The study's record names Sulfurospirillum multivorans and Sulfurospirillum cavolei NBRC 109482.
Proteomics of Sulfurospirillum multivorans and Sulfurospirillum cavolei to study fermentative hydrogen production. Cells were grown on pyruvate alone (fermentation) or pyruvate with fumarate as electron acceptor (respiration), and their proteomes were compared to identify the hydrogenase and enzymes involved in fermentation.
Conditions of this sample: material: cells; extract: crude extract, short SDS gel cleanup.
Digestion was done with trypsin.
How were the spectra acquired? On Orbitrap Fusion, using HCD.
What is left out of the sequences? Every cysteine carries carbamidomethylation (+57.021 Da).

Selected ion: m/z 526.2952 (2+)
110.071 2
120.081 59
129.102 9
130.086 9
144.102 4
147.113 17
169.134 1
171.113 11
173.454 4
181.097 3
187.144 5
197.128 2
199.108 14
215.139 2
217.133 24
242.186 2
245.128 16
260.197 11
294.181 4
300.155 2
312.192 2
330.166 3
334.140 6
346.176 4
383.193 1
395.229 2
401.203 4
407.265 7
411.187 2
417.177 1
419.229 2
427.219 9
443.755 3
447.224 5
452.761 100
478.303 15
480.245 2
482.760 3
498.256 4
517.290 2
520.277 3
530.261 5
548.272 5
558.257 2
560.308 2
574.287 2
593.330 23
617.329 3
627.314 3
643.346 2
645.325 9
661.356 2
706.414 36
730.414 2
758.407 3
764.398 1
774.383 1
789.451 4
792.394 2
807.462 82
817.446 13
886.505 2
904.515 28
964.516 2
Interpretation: FPTLDAFLK (firm)
Mods: none; Error: +0.8 ppm; Protein: Cytochrome C (SMUL_3262, A0AA86ARJ9); Observed mass: 1050.576 Da
Marked peaks: imm(F) at 120.081 | y1-H2O at 129.102 | y1-NH3 at 130.086 | y1 at 147.113 | int. PT-CO at 171.113 | int. PT-H2O at 181.097 | int. TL-CO at 187.144 | int. TL-H2O at 197.128 | int. PT at 199.108 | int. TL at 215.139 | a2 at 217.133 | y2-H2O at 242.186 | b2 at 245.128 | y2 at 260.197 | int. PTL-H2O at 294.181 | int. LDA at 300.155 | int. PTL at 312.192 | int. TLD at 330.166 | int. DAF at 334.140 | b3 at 346.176 | y7-H2O^2+ at 395.229 | int. TLDA at 401.203 | y3 at 407.265 | int. PTLD at 427.219 | y8-H2O^2+ at 443.755 | int. LDAF at 447.224 | y8^2+ at 452.761 | y4 at 478.303 | int. PTLDA at 498.256 | p-H2O^2+ at 517.290 | b5 at 574.287 | y5 at 593.330 | a6 at 617.329 | b6-H2O at 627.314 | b6 at 645.325 | y6 at 706.414 | a7 at 764.398 | b7-H2O at 774.383 | y7-H2O at 789.451 | b7 at 792.394 | y7 at 807.462 | y8-H2O at 886.505 | y8 at 904.515